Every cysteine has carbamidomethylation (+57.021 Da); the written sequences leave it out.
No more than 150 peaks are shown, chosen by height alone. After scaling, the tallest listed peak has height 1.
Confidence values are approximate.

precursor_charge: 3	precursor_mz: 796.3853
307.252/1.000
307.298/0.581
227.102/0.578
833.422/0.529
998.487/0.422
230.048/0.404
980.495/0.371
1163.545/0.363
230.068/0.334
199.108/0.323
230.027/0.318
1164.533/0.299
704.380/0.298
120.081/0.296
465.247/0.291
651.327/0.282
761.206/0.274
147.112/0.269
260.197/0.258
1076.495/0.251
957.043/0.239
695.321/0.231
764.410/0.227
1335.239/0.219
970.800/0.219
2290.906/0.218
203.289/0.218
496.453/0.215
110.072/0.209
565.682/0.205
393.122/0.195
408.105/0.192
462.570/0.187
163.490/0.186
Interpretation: VDHLWLSFPESGDAESLEDLK
Confidence: 99%
Alternatives: -
Molecular formula: C107H159N25O37
Precursor error: +0.5 ppm
Bonds covered: 10 of 20
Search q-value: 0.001
From protein: Putative vitellogenin (A0A6B0VBT1)
Position in protein: 281-301
Species: Ixodes ricinus
Observed mass: 2386.134 Da
What each peak is: [(110.072, "imm H"), (120.081, "imm F"), (147.112, "y1"), (260.197, "y2"), (465.247, "b4"), (651.327, "b5"), (695.321, "y13 2+"), (704.380, "y6"), (764.410, "b6"), (833.422, "y7"), (980.495, "b8-H2O"), (1076.495, "y10"), (1163.545, "y11")]

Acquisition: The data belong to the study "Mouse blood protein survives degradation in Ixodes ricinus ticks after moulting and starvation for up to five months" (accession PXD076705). Sample: Ixodes ricinus. Experimental condition: material: whole tick protein extract (pooled ticks). Proteolysis was carried out with trypsin. Acquired on Q Exactive HF with HCD.